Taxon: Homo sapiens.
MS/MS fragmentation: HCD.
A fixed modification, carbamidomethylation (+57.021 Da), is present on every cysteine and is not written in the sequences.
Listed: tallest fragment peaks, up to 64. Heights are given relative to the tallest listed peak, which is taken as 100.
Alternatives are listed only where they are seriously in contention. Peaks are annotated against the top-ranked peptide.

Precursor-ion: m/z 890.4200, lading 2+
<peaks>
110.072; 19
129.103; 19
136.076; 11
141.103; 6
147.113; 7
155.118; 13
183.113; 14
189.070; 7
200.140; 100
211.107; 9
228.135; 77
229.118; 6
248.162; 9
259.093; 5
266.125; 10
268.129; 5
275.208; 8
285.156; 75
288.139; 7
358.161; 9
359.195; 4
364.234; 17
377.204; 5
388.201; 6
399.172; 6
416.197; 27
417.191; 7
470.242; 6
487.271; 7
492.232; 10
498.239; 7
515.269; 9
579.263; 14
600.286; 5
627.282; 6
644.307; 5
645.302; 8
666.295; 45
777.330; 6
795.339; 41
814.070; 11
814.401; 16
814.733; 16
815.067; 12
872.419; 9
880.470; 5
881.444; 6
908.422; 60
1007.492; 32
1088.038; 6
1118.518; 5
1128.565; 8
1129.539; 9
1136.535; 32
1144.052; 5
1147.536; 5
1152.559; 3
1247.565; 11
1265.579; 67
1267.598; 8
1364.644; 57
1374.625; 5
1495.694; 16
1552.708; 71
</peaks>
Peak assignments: y1 = 147.113 | y2 = 248.162 | y3 = 377.204 | y4 = 492.232 | y5 = 579.263 | y6 = 666.295 | y7 = 795.339 | y8 = 908.422 | y9 = 1007.492 | y10 = 1136.535 | y11 = 1265.579 | y12 = 1364.644 | y13 = 1495.694 | y14 = 1552.708 | b2 = 228.135 | b3 = 285.156 | b4 = 416.197 | b5 = 515.269 | b6 = 644.307 | b8 = 872.419 | y1-H2O = 129.103 | y3-H2O = 359.195 | y7-H2O = 777.330 | y10-H2O = 1118.518 | y11-H2O = 1247.565 | b2-NH3 = 211.107 | b3-NH3 = 268.129 | b4-NH3 = 399.172 | b5-NH3 = 498.239 | b6-NH3 = 627.282 | a2 = 200.140 | a4 = 388.201 | a5 = 487.271 | int. GM = 189.070 | int. VE = 229.118 | int. EE = 259.093 | int. GMV = 288.139 | int. VEE = 358.161
Proposed sequence: NIGMVEEVLQ[+0.9840]SSDETK
Est. probability: 99%
Molecular formula: C73H122N18O31S
Calculated mass: 1778.8244 Da
Precursor mass error: +0.6 ppm
Intensity explained: 79%
Bonds covered: 14 of 15
Protein match: Ethylmalonyl-CoA decarboxylase (ECHDC1, Q9NTX5)
Position in protein: 225-240
Neutral mass: 1778.825 Da
Residues whose order the peaks leave open: N1-I2